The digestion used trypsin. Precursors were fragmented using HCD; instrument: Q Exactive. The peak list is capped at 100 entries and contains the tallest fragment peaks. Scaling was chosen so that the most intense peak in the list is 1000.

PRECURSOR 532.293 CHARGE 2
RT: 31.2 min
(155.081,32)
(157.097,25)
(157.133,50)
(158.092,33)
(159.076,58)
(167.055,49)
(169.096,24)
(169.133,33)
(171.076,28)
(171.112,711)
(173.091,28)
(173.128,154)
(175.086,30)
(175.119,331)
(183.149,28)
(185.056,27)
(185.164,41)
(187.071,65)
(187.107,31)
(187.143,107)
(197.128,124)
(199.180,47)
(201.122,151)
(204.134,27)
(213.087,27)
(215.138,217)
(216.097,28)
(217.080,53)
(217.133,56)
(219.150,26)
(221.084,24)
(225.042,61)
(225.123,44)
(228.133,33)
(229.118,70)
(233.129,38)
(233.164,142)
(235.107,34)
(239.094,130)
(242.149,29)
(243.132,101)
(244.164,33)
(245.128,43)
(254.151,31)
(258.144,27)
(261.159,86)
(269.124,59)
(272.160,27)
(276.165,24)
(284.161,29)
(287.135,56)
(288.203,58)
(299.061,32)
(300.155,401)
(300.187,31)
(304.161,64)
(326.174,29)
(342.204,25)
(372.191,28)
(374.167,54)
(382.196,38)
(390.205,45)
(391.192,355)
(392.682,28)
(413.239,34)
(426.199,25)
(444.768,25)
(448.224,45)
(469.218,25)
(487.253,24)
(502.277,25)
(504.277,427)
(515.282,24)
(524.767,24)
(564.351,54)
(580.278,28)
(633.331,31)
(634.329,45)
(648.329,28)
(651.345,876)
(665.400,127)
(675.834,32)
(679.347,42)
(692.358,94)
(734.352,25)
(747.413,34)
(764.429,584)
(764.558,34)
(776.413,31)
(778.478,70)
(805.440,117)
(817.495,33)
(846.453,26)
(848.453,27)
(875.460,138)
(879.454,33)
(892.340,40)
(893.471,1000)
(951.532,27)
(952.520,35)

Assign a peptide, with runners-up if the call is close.
  AVELFISER: confident, 99%

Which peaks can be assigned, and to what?
158.092 y1-NH3; 171.112 b2; 173.128 int(IS-CO); 175.119 y1; 201.122 int(IS); 215.138 int(EL-CO); 217.080 int(SE); 225.123 int(EL-H2O); 229.118 int(VE); 233.164 int(LF-CO); 243.132 int(EL); 261.159 int(LF); 272.160 a3; 287.135 y2-NH3; 300.155 b3; 304.161 y2; 326.174 y5++; 342.204 int(VEL); 372.191 int(ELF-H2O); 374.167 y3-NH3; 390.205 int(ELF); 391.192 y3; 413.239 b4; 487.253 y4-NH3; 504.277 y4; 633.331 y5-H2O; 651.345 y5; 764.429 y6; 875.460 y7-H2O; 893.471 y7